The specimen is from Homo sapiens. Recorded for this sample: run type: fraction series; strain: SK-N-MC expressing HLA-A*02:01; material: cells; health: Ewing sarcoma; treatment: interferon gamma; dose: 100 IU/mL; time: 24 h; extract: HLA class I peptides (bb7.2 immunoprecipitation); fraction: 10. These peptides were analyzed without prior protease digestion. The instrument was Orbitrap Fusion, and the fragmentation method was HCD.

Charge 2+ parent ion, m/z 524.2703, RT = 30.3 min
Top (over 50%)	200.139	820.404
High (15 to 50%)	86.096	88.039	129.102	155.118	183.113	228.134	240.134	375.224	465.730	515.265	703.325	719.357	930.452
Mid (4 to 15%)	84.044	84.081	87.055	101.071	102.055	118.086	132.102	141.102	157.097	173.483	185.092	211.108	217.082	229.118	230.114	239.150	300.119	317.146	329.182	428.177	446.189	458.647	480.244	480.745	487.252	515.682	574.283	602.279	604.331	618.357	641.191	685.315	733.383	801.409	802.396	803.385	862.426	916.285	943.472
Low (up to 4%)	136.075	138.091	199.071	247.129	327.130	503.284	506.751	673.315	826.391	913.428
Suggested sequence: NLTDTQKEV, probability 99%
PTMs: none | Chemical formula: C43H74N12O18 | Monoisotopic mass: 1046.5244 Da | Mass error: +1.6 ppm | Intensity explained: 69% | Cleavages seen: 7 of 8 | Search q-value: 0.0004 | Neutral mass: 1046.526 Da | Stretches of unproven order: N1-L2
Explained peaks: 118.09 = y(1), 247.13 = y(2), 375.22 = y(3), 503.28 = y(4), 604.33 = y(5), 719.36 = y(6), 820.40 = y(7), 228.13 = b(2), 329.18 = b(3), 673.32 = b(6), 801.41 = b(7), 930.45 = b(8), 465.73 = b(8)^2+, 229.12 = y(2)-18, 802.40 = y(7)-18, 803.39 = y(7)-17, 211.11 = b(2)-17, 913.43 = b(8)-17, 87.06 = a(1), 200.14 = a(2), 515.27 = precursor-18^2+, 199.07 = int TD-18, 217.08 = int TD, 230.11 = int TQ, 446.19 = int TDTQ, 487.25 = int TQKE, 84.04 = imm E-18, 84.08 = imm K-17, 86.10 = imm L/I, 88.04 = imm D, 101.07 = imm Q, 102.06 = imm E